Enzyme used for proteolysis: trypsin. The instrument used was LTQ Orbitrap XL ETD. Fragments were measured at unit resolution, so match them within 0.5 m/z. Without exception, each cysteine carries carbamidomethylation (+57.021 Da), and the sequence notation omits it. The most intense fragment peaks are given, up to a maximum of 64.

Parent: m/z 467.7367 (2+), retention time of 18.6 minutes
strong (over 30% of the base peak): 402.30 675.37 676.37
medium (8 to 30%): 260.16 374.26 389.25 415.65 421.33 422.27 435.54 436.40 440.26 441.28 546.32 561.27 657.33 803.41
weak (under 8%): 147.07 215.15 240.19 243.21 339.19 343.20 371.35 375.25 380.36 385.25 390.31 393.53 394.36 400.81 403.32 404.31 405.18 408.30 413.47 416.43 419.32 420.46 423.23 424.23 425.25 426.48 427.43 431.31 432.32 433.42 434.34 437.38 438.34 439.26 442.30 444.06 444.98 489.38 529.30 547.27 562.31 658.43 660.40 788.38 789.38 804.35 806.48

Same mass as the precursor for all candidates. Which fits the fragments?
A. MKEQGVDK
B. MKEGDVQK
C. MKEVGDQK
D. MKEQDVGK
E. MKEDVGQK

The answer is B.

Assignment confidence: 99%
What each peak is:
* 147.07 = y1
* 374.26 = y3
* 489.38 = y4
* 546.32 = y5
* 675.37 = y6
* 803.41 = y7
* 402.30 = y7(2+)
* 260.16 = b2
* 389.25 = b3
* 561.27 = b5
* 660.40 = b6
* 788.38 = b7
* 529.30 = y5-17
* 657.33 = y6-18
* 243.21 = b2-17
* 375.25 = y3 iso1
* 390.31 = b3 iso1
* 547.27 = y5 iso1
* 562.31 = b5 iso1
* 676.37 = y6 iso1
* 804.35 = y7 iso1